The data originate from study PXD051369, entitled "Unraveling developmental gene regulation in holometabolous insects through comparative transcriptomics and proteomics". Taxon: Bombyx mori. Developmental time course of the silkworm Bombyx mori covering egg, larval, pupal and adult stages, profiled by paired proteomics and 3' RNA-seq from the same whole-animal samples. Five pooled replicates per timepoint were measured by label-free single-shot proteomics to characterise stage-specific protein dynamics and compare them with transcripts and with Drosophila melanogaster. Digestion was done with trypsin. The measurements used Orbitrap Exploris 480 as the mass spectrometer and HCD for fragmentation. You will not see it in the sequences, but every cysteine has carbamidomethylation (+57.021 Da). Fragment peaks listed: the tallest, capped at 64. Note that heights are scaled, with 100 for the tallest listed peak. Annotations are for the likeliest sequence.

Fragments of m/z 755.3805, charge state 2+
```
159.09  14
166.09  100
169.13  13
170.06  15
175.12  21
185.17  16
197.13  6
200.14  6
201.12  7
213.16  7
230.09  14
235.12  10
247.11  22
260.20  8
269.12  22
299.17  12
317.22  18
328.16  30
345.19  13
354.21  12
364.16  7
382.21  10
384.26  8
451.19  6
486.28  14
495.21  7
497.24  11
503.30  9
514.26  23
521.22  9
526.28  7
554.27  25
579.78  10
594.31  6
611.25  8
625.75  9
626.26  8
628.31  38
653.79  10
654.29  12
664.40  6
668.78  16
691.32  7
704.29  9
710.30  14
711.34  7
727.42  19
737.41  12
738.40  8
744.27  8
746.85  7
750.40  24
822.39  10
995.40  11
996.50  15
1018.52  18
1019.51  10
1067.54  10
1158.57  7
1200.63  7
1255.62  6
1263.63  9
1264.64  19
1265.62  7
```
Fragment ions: y5 514.26, b2 247.11, b12 1264.64, b9 996.50, y5-NH3 497.24, y10 1067.54, b7-H2O 822.39, y12 1263.63, prec-NH3++ 746.85, b12-CH4SO 1200.63
Plausible peptides:
1. VM[+15.9949]PVPHYGVPGNIN - toss-up